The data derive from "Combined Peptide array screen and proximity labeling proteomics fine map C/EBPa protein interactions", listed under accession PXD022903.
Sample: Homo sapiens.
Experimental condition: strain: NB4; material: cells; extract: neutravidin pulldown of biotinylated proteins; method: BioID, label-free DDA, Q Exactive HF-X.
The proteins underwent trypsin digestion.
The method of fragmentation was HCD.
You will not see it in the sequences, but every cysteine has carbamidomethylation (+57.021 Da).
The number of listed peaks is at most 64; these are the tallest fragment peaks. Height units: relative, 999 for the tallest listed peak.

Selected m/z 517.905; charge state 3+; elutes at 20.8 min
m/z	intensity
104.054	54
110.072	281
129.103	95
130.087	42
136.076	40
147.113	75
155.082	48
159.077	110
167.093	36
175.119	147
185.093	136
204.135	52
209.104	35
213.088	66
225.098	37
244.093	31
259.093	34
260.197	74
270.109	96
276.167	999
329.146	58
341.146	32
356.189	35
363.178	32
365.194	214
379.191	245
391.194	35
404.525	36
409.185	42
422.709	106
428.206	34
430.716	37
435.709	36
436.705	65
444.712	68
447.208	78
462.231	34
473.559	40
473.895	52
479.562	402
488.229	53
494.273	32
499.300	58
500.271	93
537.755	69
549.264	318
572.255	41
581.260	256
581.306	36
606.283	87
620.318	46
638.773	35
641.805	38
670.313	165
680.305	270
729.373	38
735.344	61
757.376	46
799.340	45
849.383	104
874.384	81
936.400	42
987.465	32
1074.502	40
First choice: DPGAHSLGHMSADTR
How sure: 99%
Modifications: none; Monoisotopic mass: 1550.6896 Da; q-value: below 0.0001; From protein: Transcription factor 20 (TCF20, Q9UGU0); Location: 879-893; Species: Homo sapiens; Order taken from the database: none
Identified fragments: immonium M 104.054, immonium H 110.072, internal-PG 155.082, internal-SA 159.077, y(1) 175.119, a(2) 185.093, internal-AH 209.104, b(2) 213.088, internal-HS 225.098, b(3) 270.109, y(2) 276.167, b(4) 341.146, internal-PGAH 363.178, y(3) 391.194, y(7)++ 409.185, y(12)+++ 428.206, b(9)++ 436.705, y(13)+++ 447.208, y(4) 462.231, y(14)+++ 479.562, y(10)++ 537.755, y(5) 549.264, b(12)-H2O++ 572.255, b(12)++ 581.260, y(11)++ 606.283, b(13)++ 638.773, y(12)++ 641.805, y(13)++ 670.313, y(6) 680.305, b(8) 735.344, y(8) 874.384, y(9) 987.465, y(10) 1074.502